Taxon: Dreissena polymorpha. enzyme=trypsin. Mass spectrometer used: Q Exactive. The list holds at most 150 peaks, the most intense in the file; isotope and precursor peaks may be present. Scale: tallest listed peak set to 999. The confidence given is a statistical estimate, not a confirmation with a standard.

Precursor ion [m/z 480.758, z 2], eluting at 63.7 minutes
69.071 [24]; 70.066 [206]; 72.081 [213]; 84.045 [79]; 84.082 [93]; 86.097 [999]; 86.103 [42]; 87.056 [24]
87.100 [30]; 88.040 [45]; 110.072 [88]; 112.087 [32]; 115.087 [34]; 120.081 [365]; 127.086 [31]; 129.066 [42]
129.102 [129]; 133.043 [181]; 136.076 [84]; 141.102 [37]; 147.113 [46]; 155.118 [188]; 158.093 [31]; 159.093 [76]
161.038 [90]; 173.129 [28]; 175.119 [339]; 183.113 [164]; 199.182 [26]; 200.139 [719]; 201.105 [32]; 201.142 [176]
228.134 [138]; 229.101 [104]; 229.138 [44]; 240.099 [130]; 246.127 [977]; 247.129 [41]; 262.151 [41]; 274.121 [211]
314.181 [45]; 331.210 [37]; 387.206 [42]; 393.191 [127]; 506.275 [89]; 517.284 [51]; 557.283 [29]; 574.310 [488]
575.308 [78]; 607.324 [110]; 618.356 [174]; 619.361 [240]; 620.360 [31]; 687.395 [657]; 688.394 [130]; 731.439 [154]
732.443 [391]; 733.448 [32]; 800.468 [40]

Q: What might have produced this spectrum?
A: C[+57.0215]LLGWGVR (0.99)

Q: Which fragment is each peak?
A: 175.119 -> y1 +R, 331.210 -> y3 +GV, 517.284 -> y4 +W, 574.310 -> y5 +G, 687.395 -> y6 +L, 800.468 -> y7 +L, 274.121 -> b2 +C[+57.0215]L, 387.206 -> b3 +L, 158.093 -> y1-NH3, 314.181 -> y3-NH3, 557.283 -> y5-NH3, 133.043 -> a1, 246.127 -> a2, 72.081 -> immonium V, 86.097 -> immonium L/I, 112.087 -> immonium R-NH3, 159.093 -> immonium W, 87.100 -> immonium L/I iso1, 247.129 -> a2 iso1, 575.308 -> y5 iso1, 688.394 -> y6 iso1

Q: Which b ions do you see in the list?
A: b2 and b3.

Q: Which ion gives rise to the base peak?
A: It is immonium L/I at m/z 86.097: the immonium ion of leucine or isoleucine.

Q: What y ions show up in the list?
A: y1, y3, y4, y5, y6 and y7.

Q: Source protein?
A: THIF-type NAD/FAD binding fold domain-containing protein (DPMN_005453, A0A9D4MPN6), residues 84 to 91; it is shared, with other genes numbering 1.